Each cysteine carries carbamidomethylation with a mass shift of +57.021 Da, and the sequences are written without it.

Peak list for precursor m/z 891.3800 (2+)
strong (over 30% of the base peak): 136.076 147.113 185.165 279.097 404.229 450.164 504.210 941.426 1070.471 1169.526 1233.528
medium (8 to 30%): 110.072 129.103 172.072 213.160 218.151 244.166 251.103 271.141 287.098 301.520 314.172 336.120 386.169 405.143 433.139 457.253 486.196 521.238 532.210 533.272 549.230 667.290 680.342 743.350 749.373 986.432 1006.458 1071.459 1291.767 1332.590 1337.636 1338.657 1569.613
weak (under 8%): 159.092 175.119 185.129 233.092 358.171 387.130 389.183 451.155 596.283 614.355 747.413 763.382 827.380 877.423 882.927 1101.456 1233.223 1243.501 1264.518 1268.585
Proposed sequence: YDGNVYENM(+15.99)FEWAK (prob. 99%)
PTMs: oxidation on M9; Chemical formula: C81H108N18O26S; Mass error: +2.9 ppm; Share of listed intensity explained: 62%; Observed mass: 1780.745 Da; Residues whose order the peaks leave open: Y1-D2
Matched peaks: 129.103: y1-H2O; 136.076: immonium Y; 147.113: y1; 159.092: immonium W; 172.072: internal GN; 218.151: y2; 251.103: a2; 271.141: internal GNV; 279.097: b2; 287.098: internal DGN; 336.120: b3; 386.169: internal DGNV; 404.229: y3; 433.139: b4-NH3; 450.164: b4; 521.238: a5; 532.210: b5-NH3; 533.272: y4; 549.230: b5; 680.342: y5; 763.382: y6-CH4SO; 827.380: y6; 877.423: y7-CH4SO; 941.426: y7; 1070.471: y8; 1169.526: y9-CH4SO; 1233.528: y9; 1332.590: y10

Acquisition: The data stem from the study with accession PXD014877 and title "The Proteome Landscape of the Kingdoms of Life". The sample: organism: Gallus gallus; fraction: high-pH fraction 7. The peptides result from digestion with trypsin. Peptides were fragmented with HCD and the spectra were recorded on Q Exactive.